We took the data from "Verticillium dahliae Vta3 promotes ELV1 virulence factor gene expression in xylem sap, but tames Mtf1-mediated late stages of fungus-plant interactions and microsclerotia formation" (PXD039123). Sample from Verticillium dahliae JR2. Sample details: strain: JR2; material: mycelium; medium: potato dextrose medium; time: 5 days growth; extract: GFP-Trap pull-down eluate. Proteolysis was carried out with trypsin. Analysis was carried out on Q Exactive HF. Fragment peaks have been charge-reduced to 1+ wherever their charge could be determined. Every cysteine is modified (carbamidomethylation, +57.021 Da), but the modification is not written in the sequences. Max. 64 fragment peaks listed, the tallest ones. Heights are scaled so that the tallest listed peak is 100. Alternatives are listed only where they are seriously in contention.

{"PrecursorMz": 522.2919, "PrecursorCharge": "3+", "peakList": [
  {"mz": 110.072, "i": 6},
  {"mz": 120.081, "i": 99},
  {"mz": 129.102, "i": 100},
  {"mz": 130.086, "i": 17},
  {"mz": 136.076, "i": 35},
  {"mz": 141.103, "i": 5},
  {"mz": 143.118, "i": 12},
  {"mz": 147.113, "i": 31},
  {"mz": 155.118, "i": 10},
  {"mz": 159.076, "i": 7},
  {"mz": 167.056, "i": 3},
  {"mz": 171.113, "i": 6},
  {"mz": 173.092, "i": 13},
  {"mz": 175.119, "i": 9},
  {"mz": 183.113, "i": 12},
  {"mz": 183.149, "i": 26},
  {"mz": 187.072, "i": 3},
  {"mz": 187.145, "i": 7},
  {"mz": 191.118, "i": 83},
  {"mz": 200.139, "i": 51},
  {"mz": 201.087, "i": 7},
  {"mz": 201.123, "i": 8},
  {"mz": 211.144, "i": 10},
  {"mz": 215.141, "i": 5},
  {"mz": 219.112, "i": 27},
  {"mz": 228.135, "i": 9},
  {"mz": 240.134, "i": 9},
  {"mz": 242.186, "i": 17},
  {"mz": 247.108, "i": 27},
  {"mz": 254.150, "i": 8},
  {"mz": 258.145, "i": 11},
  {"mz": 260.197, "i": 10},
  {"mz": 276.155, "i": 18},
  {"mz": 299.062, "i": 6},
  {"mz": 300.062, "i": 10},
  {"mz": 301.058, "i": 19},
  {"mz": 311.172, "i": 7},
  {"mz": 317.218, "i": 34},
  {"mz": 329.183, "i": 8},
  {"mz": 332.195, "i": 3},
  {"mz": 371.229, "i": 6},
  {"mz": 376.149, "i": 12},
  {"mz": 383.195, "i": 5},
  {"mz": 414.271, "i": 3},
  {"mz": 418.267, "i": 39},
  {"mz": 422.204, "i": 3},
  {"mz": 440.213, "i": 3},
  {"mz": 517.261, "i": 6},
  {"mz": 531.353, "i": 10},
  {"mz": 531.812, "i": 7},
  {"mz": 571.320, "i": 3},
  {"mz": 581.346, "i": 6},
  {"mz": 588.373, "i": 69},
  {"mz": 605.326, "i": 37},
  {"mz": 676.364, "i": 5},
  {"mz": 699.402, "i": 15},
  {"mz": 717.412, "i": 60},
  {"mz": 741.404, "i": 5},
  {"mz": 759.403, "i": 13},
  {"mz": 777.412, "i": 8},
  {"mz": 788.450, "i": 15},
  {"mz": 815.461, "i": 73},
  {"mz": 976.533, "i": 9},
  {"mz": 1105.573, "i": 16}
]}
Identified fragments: y1-H2O (129.10); immonium F (120.08); a2 (191.12); y6 (588.37); y7 (717.41); y4 (418.27); y3 (317.22); y1 (147.11); b2 (219.11); y1-NH3 (130.09); y2-H2O (242.19); y11 (1105.57); y8 (788.45); y7-H2O (699.40); int(TA) (173.09); b7-H2O (759.40); int(GL-CO) (143.12); int(KE) (258.15); y2 (260.20); y5 (531.35); int(KE-H2O) (240.13); y10 (976.53); y4-NH3^2+ (201.12); b7 (777.41); int(GLTG) (329.18); int(LT-CO) (187.15); int(TG) (159.08); int(AE) (201.09); int(LKE) (371.23); int(GL) (171.11); b6 (676.36); int(LT) (215.14); b5-H2O (571.32); b3 (332.20); int(EG) (187.07)
Suggested sequence: AFLKESTAEGLTGLK
Match probability: 99%
Mods: none | Elemental formula: C70H117N17O23 | Calculated monoisotopic mass: 1563.8508 Da | Matched intensity: 64% | Bonds covered: 13 of 14 | Taxon: Verticillium dahliae | Neutral mass: 1563.854 Da | Order not shown by the fragments: A1-F2